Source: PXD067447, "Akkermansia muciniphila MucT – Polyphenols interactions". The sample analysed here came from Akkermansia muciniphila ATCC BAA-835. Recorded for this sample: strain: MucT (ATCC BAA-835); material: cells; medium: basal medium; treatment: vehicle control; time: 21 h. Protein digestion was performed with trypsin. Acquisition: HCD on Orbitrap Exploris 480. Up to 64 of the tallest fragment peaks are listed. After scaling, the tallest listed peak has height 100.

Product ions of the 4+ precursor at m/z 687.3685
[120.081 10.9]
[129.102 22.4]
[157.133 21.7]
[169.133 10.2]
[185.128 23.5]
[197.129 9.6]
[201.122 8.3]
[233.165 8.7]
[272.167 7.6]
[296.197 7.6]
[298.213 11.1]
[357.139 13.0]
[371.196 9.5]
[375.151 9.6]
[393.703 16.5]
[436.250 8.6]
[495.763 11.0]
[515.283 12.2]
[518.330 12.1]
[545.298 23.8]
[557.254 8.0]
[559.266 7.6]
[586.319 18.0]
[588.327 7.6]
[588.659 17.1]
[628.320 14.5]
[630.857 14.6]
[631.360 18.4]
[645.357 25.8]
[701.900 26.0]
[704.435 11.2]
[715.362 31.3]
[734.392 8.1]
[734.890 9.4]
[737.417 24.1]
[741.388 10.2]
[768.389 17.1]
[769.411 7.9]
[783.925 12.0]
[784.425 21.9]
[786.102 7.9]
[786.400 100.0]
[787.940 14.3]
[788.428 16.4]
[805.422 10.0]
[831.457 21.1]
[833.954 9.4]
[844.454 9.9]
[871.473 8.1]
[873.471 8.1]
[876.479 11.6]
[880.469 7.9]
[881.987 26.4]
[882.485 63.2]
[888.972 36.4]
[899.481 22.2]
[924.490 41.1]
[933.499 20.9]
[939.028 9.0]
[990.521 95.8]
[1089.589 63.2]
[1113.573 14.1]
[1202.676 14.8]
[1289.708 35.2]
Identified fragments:
786.400 → b(8)
990.521 → y(11)
1089.589 → y(12)
924.490 → y(20)(2+)
888.972 → y(19)(2+)
1289.708 → y(14)
715.362 → b(7)
701.900 → y(15)(2+)
645.357 → y(14)(2+)
737.417 → y(16)(2+)
545.298 → y(12)(2+)
185.128 → int AL
129.102 → y(1)-H2O
899.481 → b(9)
157.133 → int AL-CO
831.457 → y(18)(2+)
933.499 → y(10)
586.319 → b(6)
768.389 → b(8)-H2O
393.703 → b(8)(2+)
1202.676 → y(13)
787.940 → y(17)(2+)
515.283 → b(5)
518.330 → y(5)
876.479 → y(9)
704.435 → y(7)
495.763 → y(11)(2+)
375.151 → int ADST
201.122 → int IS
Peptide: GTKEVAEALADSTAISIVGGGDSVTAAKK (confident)
Mods: none | Molecular formula: C116H200N32O44 | Precursor error: +1.9 ppm | Share of listed intensity explained: 64% | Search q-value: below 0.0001 | Measured neutral mass: 2745.445 Da | Stretches of unproven order: G1-V5, G21-D22, S23-V24, T25-K29